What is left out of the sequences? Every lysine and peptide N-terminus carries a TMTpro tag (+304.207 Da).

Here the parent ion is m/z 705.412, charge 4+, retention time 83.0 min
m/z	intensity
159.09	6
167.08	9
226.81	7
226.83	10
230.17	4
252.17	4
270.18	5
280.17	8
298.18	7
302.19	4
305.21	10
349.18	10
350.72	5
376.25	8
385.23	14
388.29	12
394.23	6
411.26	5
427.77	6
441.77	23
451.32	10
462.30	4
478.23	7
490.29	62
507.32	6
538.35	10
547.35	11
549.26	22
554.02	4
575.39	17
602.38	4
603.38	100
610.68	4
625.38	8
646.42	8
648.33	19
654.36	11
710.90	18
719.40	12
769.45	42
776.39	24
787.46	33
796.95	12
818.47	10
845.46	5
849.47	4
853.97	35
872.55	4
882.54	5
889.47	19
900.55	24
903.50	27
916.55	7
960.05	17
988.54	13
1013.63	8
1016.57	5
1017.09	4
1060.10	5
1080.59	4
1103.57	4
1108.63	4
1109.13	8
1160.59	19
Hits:
1. ANIPSILVNKGDVIQVAESSR, probability 99%
Modifications: only the fixed ones
Chemical formula: C111[13C]14H214N30[15N]4O38
Calculated mass: 2817.6209 Da
Source protein: Small ribosomal subunit protein uS4A (rpsD1, Q6MJ35)
Position in protein: 132-152
Precursor neutral mass: 2817.619 Da
Fragment assignments:
- 280.17: IPS-18 internal
- 298.18: IPS internal
- 305.21: intact tag
- 349.18: y3
- 376.25: b1
- 411.26: IPSI internal
- 462.30: a2
- 478.23: y4
- 490.29: b2
- 547.35: NK internal
- 549.26: y5
- 575.39: a3
- 603.38: b3
- 646.42: VNK internal
- 648.33: y6
- 719.40: NKGD internal
- 769.45: b5-18
- 776.39: y7
- 787.46: b5
- 796.95: y12(2+)
- 845.46: y13-17(2+)
- 853.97: y13(2+)
- 872.55: a6
- 882.54: b6-18
- 889.47: y8
- 900.55: b6
- 903.50: y14(2+)
- 960.05: y15(2+)
- 988.54: y9
- 1013.63: b7
- 1060.10: y17(2+)
- 1103.57: y10
- 1108.63: y18(2+)
- 1109.13: y18(2+) iso1
- 1160.59: y11

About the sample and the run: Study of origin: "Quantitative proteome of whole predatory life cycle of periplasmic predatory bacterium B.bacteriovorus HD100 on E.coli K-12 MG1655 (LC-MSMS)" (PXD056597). Taxonomy: Bdellovibrio bacteriovorus HD100. Sample conditions: strain: HD100 and K-12 MG1655; material: cell pellet; genotype: wild type; medium: Ca/HEPES buffer. Proteins were proteolysed with trypsin. The instrument was Orbitrap Fusion Lumos.